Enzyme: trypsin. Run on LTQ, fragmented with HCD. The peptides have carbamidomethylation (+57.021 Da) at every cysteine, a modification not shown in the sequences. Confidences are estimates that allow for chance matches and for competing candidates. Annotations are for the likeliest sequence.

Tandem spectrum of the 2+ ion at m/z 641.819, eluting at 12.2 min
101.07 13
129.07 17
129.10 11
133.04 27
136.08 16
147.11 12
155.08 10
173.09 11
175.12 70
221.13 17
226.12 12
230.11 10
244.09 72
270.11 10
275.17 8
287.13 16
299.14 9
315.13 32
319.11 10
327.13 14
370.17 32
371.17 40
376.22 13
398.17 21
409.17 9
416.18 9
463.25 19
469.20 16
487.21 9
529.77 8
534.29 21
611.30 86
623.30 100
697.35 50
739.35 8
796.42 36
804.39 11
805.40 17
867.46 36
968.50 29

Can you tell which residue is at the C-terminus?
The residue is lysine (K).

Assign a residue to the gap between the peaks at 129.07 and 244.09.
Peak-to-peak difference 115.02; matches aspartate (D), residue mass 115.03.

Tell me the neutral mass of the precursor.
1281.623 Da, the result of (m/z minus 1.00728) times 2.

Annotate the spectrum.
m/z 147.11: y1 +K
m/z 275.17: y2 +Q
m/z 376.22: y3 +T
m/z 463.25: y4 +S
m/z 534.29: y5 +A
m/z 697.35: y6 +Y
m/z 796.42: y7 +V
m/z 867.46: y8 +A
m/z 968.50: y9 +T
m/z 129.07: b2 +AG
m/z 244.09: b3 +D
m/z 315.13: b4 +A
m/z 416.18: b5 +T
m/z 487.21: b6 +A
m/z 129.10: y1-H2O
m/z 398.17: b5-H2O
m/z 469.20: b6-H2O
m/z 101.07: a2
m/z 287.13: a4
m/z 155.08: int. AT-H2O
m/z 173.09: int. AT
m/z 230.11: int. TQ
m/z 136.08: imm(Y)

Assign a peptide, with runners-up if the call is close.
  AGDATAVYASTQK (very high)

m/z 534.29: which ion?
The peak at m/z 534.29 is the ion y5, which here means the last 5 residues (ASTQK), charge 1+.

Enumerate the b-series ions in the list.
b2, b3, b4, b5 and b6.

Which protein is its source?
Bifunctional UDP-glucose 4-epimerase and UDP-xylose 4-epimerase 3 (UGE3, Q8LDN8), residues 304 to 316.

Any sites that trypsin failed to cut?
The peptide contains none.